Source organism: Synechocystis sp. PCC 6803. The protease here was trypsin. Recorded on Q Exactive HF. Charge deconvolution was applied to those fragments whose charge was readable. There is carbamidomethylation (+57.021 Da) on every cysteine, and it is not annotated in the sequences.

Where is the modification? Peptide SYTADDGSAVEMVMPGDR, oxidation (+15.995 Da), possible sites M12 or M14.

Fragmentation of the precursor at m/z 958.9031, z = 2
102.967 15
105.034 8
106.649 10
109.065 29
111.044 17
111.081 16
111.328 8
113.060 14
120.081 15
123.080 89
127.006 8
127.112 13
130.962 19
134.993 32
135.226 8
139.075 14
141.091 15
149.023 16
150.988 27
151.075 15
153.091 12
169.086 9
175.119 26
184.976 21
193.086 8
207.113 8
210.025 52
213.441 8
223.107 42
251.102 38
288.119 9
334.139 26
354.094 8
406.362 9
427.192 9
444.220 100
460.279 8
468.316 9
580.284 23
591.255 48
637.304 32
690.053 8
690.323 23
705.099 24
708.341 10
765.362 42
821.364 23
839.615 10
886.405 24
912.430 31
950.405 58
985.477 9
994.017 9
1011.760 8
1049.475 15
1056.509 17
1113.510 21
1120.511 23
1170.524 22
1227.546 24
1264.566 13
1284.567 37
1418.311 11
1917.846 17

The modification resides on M14; written in full, SYTADDGSAVEMVM(+15.99)PGDR. Putting the modification on M14 matches y5 at 591.255 and y6 at 690.323; putting it on M12 does not.

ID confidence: firm
Peak annotations:
175.12  y1
444.22  y4
591.26  y5
690.32  y6
821.36  y7
950.41  y8
1049.48  y9
1120.51  y10
1264.57  y12
251.10  b2
427.19  y4-NH3
886.41  y8-CH4SO
985.48  y9-CH4SO
1056.51  y10-CH4SO
334.14  b3-H2O
223.11  a2
288.12  internal-TAD